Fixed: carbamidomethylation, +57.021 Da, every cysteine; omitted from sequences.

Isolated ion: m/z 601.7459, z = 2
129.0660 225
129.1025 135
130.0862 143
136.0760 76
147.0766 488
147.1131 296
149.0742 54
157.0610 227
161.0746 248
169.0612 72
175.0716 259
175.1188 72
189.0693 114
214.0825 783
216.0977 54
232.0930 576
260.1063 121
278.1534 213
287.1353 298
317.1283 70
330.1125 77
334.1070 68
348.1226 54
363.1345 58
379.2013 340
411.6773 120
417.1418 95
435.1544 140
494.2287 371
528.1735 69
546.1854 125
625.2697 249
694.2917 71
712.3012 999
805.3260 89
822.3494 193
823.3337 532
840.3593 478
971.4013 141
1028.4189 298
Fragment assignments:
- y1, 147.1131
- y2, 278.1534
- y3, 379.2013
- y4, 494.2287
- y5, 625.2697
- y6, 712.3012
- y7, 840.3593
- y8, 971.4013
- y9, 1028.4189
- b2, 175.0716
- b3, 232.0930
- b4, 363.1345
- y1-H2O, 129.1025
- y1-NH3, 130.0862
- y6-H2O, 694.2917
- y7-H2O, 822.3494
- y7-NH3, 823.3337
- y7-H2O++, 411.6773
- b2-H2O, 157.0610
- b3-H2O, 214.0825
- a2, 147.0766
- internal GM-CO, 161.0746
- internal GM, 189.0693
- internal QS, 216.0977
- internal MQ, 260.1063
- internal GMQ, 317.1283
- internal MDT-H2O, 330.1125
- internal SMD, 334.1070
- internal MDT, 348.1226
- internal SMDT, 435.1544
Rank 1: SSGMQSMDTMK
Assignment confidence: firm, 99%
Mods: none | Formula: C45H79N13O19S3 | Error: -0.4 ppm | Cleavages seen: 9 of 10 | Protein: N-acetylneuraminate-9-phosphate synthase (NANS, Q9NR45) | Location: 156-166 | Species: Homo sapiens

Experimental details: The sample was taken from Homo sapiens. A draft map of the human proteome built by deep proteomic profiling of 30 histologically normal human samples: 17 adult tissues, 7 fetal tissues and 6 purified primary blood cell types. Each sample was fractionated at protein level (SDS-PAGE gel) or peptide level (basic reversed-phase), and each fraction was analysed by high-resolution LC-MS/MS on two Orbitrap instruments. Conditions of this sample: clinical group: histologically normal; time: adult; material: monocytes; extract: basic reversed-phase peptide fractionation; method: basic reversed-phase fractionation, LTQ Orbitrap Elite; fraction: 14. Fragmentation was carried out by HCD.